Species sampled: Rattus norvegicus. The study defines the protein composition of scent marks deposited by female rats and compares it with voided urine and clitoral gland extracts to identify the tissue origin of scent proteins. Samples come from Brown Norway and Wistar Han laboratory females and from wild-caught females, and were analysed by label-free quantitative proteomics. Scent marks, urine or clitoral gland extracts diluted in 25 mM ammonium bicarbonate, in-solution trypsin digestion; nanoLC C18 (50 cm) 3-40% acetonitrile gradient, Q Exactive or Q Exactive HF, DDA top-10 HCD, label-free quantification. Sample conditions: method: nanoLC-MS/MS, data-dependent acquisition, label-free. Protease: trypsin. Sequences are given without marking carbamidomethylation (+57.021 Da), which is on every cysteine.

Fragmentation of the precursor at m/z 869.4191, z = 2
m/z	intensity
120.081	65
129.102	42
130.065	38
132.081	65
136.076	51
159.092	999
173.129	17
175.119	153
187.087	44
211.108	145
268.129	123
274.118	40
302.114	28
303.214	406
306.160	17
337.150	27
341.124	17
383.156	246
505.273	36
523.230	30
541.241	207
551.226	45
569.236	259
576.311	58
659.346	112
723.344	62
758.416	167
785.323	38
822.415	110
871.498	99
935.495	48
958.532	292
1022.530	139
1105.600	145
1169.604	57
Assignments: [(175.119, "y1"), (303.214, "y2"), (505.273, "y4"), (576.311, "y5"), (723.344, "y6"), (822.415, "y7"), (935.495, "y8"), (1022.530, "y9"), (1169.604, "y10"), (211.108, "b2"), (268.129, "b3"), (383.156, "b4"), (569.236, "b5"), (659.346, "y6-CH4SO"), (758.416, "y7-CH4SO"), (871.498, "y8-CH4SO"), (958.532, "y9-CH4SO"), (1105.600, "y10-CH4SO"), (551.226, "b5-H2O"), (785.323, "b7-H2O"), (541.241, "a5"), (274.118, "internal-DW-CO"), (302.114, "internal-DW"), (120.081, "Imm-F"), (159.092, "Imm-W")]
Match: LN(-17.03)GDWFSIVM(+15.99)ASDKR [0.75]; or other [0.25]